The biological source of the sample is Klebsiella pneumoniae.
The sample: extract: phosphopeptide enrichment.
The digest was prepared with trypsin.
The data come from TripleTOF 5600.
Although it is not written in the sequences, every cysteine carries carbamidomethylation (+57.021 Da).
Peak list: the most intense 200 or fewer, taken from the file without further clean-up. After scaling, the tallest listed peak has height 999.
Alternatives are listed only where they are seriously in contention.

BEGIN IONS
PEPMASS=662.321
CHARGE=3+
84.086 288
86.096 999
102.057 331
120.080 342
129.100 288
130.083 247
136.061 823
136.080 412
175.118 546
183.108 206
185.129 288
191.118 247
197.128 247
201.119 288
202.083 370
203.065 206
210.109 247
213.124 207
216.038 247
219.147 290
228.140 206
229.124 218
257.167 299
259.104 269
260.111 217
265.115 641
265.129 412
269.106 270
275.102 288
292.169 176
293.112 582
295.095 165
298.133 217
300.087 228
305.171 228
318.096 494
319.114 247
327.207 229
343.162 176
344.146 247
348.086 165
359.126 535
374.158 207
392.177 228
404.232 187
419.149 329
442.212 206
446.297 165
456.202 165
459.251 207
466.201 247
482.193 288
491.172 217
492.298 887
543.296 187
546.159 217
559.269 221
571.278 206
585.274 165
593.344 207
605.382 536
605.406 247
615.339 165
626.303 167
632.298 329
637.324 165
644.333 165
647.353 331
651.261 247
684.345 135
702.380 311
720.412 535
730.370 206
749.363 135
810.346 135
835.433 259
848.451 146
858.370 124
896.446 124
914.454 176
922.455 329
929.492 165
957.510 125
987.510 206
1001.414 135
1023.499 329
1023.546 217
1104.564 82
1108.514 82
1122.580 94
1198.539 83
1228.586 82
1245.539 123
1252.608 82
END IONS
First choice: EYVLNDEVTSDDIAFVR (prob. 99%)
Modified residues: none | Molecular formula: C87H133N21O32 | Explained intensity: 32% | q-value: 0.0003 | Order not fixed by the main ion series: E1-Y2, L4-D6, A14-V16
Assignments:
86.10,imm. L/I
492.30,y4
265.12,a2
293.11,b2
175.12,y1
605.38,y5
720.41,y6
120.08,imm. F
102.06,a1
922.46,y8
1023.50,y9
702.38,y6-H2O
275.10,b2-H2O
835.43,y7
344.15,int. DEV
392.18,b3
404.23,y3-NH3
343.16,int. LND
626.30,y11^2+
1122.58,y10
1104.56,y10-H2O